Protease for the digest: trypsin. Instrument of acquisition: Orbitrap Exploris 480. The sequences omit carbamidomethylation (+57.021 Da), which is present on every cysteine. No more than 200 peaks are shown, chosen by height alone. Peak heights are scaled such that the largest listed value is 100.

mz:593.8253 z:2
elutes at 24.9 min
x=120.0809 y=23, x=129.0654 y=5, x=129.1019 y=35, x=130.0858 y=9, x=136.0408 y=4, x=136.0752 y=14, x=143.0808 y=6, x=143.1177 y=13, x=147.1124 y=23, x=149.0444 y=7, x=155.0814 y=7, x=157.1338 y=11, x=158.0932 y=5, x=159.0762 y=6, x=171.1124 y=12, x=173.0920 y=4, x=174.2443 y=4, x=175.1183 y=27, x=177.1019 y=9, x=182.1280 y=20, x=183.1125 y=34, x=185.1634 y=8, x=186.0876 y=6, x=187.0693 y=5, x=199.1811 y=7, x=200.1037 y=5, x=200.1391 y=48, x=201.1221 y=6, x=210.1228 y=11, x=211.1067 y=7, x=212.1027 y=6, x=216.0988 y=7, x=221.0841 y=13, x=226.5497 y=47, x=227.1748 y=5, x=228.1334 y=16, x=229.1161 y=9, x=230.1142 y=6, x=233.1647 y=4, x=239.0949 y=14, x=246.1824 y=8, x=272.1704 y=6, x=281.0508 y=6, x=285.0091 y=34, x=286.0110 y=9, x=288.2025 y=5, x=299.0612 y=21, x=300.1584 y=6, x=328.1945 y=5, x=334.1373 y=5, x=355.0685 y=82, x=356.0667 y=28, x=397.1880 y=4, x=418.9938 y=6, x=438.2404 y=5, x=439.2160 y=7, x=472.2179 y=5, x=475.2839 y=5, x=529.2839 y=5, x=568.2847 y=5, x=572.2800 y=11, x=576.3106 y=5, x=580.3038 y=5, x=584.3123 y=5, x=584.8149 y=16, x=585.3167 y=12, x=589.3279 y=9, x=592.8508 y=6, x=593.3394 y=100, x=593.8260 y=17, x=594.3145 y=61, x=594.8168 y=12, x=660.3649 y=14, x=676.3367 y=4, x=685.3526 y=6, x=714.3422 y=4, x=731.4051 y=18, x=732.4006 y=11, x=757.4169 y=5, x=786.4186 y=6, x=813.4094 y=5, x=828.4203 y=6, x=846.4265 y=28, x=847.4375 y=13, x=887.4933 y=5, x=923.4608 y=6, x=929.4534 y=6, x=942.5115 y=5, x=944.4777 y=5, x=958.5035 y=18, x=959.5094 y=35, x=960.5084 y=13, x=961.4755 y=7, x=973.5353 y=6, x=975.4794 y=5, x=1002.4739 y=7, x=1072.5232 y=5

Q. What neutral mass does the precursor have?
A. 1185.636 Da, calculated as (m/z − 1.00728) × 2.

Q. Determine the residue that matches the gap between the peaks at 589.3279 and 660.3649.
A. The residue matching the gap of 71.0370 is alanine (A), residue mass 71.0371.

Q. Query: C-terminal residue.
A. K (lysine).

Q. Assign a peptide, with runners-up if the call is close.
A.
* QVLDAANTQVK, probability 0.99

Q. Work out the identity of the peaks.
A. 200.14 is a2, 129.10 is y1-H2O, 959.51 is y9, 846.43 is y8, 147.11 is y1, 731.41 is y7, 593.83 is precursor²⁺, 584.81 is precursor-H2O²⁺, 228.13 is b2, 660.36 is y6, 847.44 is y8+i, 960.51 is y9+i, 585.32 is precursor-H2O²⁺+i, 210.12 is b2-H2O, 589.33 is y5, 130.09 is y1-NH3, 246.18 is y2, 211.11 is b2-NH3, 439.22 is b4-NH3, 828.42 is y8-H2O, 923.46 is b9-H2O, 813.41 is b8, 475.28 is y4, 580.30 is b6-H2O, 438.24 is b4-H2O

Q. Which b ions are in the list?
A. b2 and b8.